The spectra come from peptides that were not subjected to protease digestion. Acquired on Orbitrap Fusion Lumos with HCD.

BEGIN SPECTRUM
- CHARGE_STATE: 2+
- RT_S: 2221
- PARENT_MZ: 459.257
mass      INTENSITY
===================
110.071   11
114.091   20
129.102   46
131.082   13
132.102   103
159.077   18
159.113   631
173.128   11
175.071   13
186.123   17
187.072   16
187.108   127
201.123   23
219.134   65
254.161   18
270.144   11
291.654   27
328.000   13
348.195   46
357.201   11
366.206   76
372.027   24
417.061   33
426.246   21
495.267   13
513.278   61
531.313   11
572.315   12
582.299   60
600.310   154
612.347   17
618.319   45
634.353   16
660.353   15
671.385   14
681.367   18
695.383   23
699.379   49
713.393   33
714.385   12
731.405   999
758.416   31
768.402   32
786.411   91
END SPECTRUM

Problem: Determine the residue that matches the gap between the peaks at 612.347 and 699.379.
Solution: Here the gap is 87.032, a match for serine (S) with its residue mass of 87.032.

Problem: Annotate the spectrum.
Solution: 132.102 is y1, 219.134 is y2, 634.353 is y6, 731.405 is y7, 366.206 is y7^2+, 187.108 is b2, 612.347 is b6, 699.379 is b7, 786.411 is b8, 114.091 is y1-18, 201.123 is y2-18, 713.393 is y7-18, 714.385 is y7-17, 357.201 is y7-18^2+, 681.367 is b7-18, 768.402 is b8-18, 159.113 is a2, 671.385 is a7, 758.416 is a8, 175.071 is internal-SS, 254.161 is internal-PR, 426.246 is internal-PRAT, 513.278 is internal-PRATS, 600.310 is internal-PRATSS

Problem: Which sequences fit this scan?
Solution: SVPRATSSL
Est. probability: 0.98

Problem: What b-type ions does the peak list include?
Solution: b2, b6, b7 and b8.

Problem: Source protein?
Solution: Kinesin-like protein KIF26A (KIF26A, Q9ULI4), residues 1411 to 1419.

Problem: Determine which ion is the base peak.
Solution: The signal at m/z 731.405 is annotated y7: the last 7 residues (PRATSSL), charge 1+.